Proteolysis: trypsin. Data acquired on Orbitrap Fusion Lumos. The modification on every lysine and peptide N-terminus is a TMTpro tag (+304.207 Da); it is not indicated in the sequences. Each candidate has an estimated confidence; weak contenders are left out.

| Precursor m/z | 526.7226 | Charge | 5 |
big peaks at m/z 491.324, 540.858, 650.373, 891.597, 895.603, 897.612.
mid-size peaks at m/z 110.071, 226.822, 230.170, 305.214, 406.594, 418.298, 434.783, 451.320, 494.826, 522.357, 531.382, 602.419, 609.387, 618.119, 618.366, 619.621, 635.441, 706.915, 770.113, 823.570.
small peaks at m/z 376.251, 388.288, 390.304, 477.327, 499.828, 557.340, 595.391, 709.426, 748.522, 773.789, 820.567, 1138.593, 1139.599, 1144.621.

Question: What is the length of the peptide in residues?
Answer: Length: 12 residues.

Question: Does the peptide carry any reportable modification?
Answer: No modification to report.

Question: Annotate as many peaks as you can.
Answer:
imm H: 110.071
whole tag: 305.214
b5(3+): 406.594
b2(2+): 434.783
y1: 451.320
b3(2+): 491.324
y3(2+): 499.828
b4(2+): 540.858
y4(2+): 557.340
b5(2+): 609.387
y6(2+): 650.373
y7(2+): 706.915

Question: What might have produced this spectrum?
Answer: KMLVHLGEDDKK - very strong

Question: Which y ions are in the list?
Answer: y1, y3, y4, y6 and y7.